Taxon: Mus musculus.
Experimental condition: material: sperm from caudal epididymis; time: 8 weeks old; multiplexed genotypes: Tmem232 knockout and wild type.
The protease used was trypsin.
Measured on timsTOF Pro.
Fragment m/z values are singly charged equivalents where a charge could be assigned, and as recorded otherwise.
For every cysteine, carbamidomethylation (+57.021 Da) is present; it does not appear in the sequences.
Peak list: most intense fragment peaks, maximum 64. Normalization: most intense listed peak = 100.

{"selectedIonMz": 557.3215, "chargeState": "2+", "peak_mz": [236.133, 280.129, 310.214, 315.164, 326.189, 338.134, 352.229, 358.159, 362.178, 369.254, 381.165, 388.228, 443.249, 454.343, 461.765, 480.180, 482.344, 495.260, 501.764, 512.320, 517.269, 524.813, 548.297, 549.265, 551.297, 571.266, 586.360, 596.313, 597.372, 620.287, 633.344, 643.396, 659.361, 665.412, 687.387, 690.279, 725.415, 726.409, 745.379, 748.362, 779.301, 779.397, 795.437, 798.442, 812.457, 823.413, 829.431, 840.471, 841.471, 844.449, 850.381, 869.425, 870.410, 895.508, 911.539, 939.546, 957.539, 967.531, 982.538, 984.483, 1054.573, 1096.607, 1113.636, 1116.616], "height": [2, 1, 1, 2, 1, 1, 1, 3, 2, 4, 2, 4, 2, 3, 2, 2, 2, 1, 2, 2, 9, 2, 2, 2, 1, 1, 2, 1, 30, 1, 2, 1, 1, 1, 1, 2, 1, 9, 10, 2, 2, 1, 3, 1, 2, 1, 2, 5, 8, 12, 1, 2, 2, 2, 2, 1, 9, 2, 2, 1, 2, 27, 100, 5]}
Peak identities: y3 at 388.228; y4 at 517.269; y6 at 745.379; y7 at 844.449; y8 at 957.539; b3 at 369.254; b4 at 482.344; b5 at 597.372; b6 at 726.409; b3-NH3 at 352.229; p at 1113.636; internal LDE at 358.159
Shortlist:
#1 RLVLDENVR, 99%
Chemical formula: C47H84N16O15
Mass error: -1.6 ppm
Explained intensity: 60%
Backbone bonds with an ion: 6 of 8
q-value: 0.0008
Protein match: Phosphatidylglycerophosphatase and protein-tyrosine phosphatase 1 (Ptpmt1, Q66GT5)
Taxon: Mus musculus
Observed mass: 1112.628 Da
Order not shown by the fragments: N7-R9